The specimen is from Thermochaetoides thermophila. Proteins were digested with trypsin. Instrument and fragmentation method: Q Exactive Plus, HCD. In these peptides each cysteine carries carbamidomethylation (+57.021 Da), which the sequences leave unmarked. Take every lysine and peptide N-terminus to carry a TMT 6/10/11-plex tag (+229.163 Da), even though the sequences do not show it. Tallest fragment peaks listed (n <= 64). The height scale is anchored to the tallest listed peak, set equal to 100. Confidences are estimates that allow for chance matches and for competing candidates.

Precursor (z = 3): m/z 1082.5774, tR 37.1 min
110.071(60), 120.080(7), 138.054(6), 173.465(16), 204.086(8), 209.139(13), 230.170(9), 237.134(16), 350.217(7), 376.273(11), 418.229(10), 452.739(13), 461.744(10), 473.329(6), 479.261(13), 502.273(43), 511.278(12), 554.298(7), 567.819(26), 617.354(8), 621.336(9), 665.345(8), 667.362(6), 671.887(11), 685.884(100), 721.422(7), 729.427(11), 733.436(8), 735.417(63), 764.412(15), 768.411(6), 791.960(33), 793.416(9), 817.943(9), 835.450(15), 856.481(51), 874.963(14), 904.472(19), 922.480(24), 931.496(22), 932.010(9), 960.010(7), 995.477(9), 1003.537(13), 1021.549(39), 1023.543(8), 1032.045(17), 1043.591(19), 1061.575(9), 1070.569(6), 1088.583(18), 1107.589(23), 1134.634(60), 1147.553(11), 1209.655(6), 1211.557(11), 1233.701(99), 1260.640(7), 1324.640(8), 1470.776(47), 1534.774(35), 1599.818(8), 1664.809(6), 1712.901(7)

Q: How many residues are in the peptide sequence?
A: 28 residues in total.

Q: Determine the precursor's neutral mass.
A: (m/z − 1.00728) × 3 = 3244.710 Da.

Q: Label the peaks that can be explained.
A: y7 793.416, y9 +SD 995.477, y11 +TD 1211.557, y12 +I 1324.640, y14 +PI 1534.774, b4 665.345, b5 +V 764.412, b6 +A 835.450, b7 +S 922.480, b8 +V 1021.549, b9 +L 1134.634, b10 +V 1233.701, b11^2 +H 685.884, b12^2 +V 735.417, b13^2 +L 791.960, b14^2 +E 856.481, y7-CH4SO 729.427, y11-CH4SO 1147.553, y12-CH4SO 1260.640, y14-CH4SO 1470.776, y15-CH4SO 1599.818, y16-CH4SO 1712.901, b7-H2O 904.472, b8-H2O 1003.537, internal-VH-CO 209.139, internal-VH 237.134, internal-LVH 350.217, internal-HVLE 479.261, imm H 110.071, tag ion 230.170

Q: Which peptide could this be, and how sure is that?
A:
- TNYGVASVLVHVLEPIITDSDAIM[+15.9949]TVSR | firm, 98%